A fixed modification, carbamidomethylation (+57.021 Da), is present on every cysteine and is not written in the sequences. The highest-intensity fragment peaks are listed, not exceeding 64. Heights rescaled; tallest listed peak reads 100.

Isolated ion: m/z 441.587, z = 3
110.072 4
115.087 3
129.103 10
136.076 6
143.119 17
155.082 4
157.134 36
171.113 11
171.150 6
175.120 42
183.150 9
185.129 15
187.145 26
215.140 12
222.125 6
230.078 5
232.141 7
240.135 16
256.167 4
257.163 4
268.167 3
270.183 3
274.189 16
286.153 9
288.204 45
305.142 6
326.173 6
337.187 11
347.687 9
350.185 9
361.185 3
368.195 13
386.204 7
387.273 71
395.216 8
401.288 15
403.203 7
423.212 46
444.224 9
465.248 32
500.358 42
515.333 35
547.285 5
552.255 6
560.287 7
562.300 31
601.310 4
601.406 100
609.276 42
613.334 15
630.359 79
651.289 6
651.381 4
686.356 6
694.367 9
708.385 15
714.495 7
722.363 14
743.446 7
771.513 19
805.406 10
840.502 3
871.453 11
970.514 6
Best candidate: REHEGITILVR
P(correct): 0.90
Other possibilities: none
Mods: none | Formula: C57H99N19O17 | Share of listed intensity explained: 50% | From protein: Ral GTPase-activating protein subunit alpha-2 (RALGAPA2, Q2PPJ7)
Assigned peaks: imm. H (110.072); int. GI-CO (143.119); int. GI (171.113); y1+ (175.120); int. IT-CO (187.145); int. IT (215.140); y2-NH3+ (257.163); y2+ (274.189); b2+ (286.153); b5++ (305.142); y3+ (387.273); a3+ (395.216); b7-H2O++ (403.203); b3+ (423.212); y4+ (500.358); b4+ (552.255); y5+ (601.406); b5+ (609.276); a6+ (694.367); y6+ (714.495); b6+ (722.363); y7+ (771.513); b7-H2O+ (805.406)

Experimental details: Sample origin: Homo sapiens. Digestion enzyme: trypsin. Fragmentation by HCD.